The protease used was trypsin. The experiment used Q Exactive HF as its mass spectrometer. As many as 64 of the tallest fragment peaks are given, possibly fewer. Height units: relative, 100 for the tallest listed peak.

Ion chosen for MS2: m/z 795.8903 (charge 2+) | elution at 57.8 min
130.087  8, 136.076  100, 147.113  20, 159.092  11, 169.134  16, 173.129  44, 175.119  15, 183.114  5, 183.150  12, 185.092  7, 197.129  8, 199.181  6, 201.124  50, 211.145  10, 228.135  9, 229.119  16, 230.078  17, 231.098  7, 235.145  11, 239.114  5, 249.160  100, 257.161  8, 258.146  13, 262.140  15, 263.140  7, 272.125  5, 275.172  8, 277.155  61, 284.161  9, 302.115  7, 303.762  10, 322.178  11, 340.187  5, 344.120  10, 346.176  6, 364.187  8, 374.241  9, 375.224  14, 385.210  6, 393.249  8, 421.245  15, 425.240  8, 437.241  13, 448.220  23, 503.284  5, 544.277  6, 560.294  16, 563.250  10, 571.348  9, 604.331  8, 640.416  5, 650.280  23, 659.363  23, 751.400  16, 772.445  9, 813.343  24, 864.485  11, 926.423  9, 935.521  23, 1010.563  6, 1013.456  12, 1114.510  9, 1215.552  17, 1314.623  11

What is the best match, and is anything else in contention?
{"IYVTTSLYSDWDK": "near certain"}

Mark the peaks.
m/z 130.087: y1-NH3
m/z 136.076: Imm-Y
m/z 147.113: y1
m/z 159.092: Imm-W
m/z 235.145: internal YV-CO
m/z 249.160: a2
m/z 262.140: y2
m/z 263.140: internal YV
m/z 277.155: b2
m/z 302.115: internal DW
m/z 346.176: internal YVT-H2O
m/z 364.187: internal YVT
m/z 448.220: y3
m/z 563.250: y4
m/z 650.280: y5
m/z 813.343: y6
m/z 926.423: y7
m/z 1013.456: y8
m/z 1114.510: y9
m/z 1215.552: y10
m/z 1314.623: y11
Further peaks fit a co-eluting peptide: SINDNIAIFTEVQK/2 at m/z 796.43, with b2 201.124, y2 275.172, y3 374.241, y4 503.284, y5 604.331, y6 751.400, y7 864.485, y8 935.521